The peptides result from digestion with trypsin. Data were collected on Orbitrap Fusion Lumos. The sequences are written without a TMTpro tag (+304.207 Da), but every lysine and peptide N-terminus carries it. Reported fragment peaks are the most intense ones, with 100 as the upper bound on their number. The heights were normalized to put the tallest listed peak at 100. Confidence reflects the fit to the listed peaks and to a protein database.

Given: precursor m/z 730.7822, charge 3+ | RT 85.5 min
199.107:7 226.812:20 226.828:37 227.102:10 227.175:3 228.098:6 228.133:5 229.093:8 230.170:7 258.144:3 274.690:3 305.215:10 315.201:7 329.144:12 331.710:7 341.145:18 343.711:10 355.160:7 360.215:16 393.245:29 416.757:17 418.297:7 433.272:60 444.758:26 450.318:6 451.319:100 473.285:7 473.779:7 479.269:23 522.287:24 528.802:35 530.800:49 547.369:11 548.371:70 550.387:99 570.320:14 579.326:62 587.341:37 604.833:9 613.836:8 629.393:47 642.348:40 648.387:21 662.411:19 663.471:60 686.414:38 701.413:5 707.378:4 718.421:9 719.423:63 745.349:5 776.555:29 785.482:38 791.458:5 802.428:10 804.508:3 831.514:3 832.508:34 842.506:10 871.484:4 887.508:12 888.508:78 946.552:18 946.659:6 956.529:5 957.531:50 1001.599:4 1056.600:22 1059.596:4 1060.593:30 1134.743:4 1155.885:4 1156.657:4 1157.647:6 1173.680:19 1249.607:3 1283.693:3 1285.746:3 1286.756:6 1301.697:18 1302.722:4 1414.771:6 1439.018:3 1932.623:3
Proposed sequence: QPVGVGDVTSGLLLVK - almost certain
Mods: only the fixed ones; Molecular formula: C87[13C]14H174N20[15N]4O28; Error: -1.5 ppm; Matched intensity: 37%; Backbone bonds with an ion: 14 of 15; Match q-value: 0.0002; Order not fixed by the main ion series: P2-V3
Interpreted peaks: 258.144 -> SGL internal; 305.215 -> cleaved tag; 329.144 -> GVGD internal; 433.272 -> b1; 451.319 -> y1; 550.387 -> y2; 629.393 -> b3; 663.471 -> y3; 686.414 -> b4; 776.555 -> y4; 785.482 -> b5; 842.506 -> b6; 946.659 -> y6; 957.531 -> b7; 1056.600 -> b8; 1134.743 -> y8; 1157.647 -> b9; 1283.693 -> b11-H2O; 1301.697 -> b11; 1414.771 -> b12